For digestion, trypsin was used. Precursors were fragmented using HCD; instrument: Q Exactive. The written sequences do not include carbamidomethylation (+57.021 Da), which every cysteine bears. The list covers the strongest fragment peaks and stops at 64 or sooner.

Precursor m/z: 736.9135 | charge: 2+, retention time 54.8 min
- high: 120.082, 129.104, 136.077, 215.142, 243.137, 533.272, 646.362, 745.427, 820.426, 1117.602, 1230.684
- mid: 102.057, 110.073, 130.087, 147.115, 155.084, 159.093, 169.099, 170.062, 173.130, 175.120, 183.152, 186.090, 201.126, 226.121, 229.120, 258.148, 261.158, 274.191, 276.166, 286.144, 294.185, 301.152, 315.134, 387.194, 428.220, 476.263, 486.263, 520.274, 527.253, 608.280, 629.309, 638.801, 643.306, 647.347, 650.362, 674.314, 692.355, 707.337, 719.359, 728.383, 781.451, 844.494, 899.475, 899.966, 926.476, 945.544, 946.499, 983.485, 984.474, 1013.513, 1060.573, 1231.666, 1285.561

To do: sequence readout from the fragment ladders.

A precursor at m/z 736.9135 with charge 2+ means a neutral mass of 1471.812 Da.

We read the y series from the C-terminus, starting from water plus a proton (19.018):
y1 147.115: +128.097 = K
y2 261.158: +114.043 = N
y 533.272: +272.114 = a gap, not read here
y 646.362: +113.090 = L/I
y 745.427: +99.065 = V
y 844.494: +99.067 = V
y 945.544: +101.050 = T
y 1060.573: +115.029 = D
y 1117.602: +57.029 = G
y 1230.684: +113.082 = L/I
What remains between the final y ion and the whole peptide (MH+)? 242.14 = a gap that could be E + L/I, or K + N

b series | from N-terminus | start H+ (1.007):
b2 243.137: +242.130 = a gap that could be E + L/I, or K + N
b 629.309: +386.172 = a gap, not read here
b 728.383: +99.074 = V

Reading, N- to C-terminus: [242.130]LGDTVVL[272.114]NK (unresolved stretches are given as masses). I and L are not distinguished.

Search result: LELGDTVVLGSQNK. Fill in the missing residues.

The gap of 242.130 is LE, calculated 242.127.
The gap of 272.114 is GSQ, calculated 272.112.
The peptide's calculated mass is 1471.788 Da.

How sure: near certain, 99%
Fragment annotation: 243.137 b2 | 215.142 a2 | 745.427 y7 | 533.272 y5 | 646.362 y6 | 1117.602 y11 | 1230.684 y12 | 129.104 y1-18 | 147.115 y1 | 844.494 y8 | 945.544 y9 | 629.309 b6 | 201.126 int(TV) | 728.383 b7 | 102.057 immonium E | 1060.573 y10 | 261.158 y2 | 286.144 int(LGD) | 130.087 y1-17 | 387.194 int(LGDT) | 258.148 int(LGS) | 173.130 int(TV-28)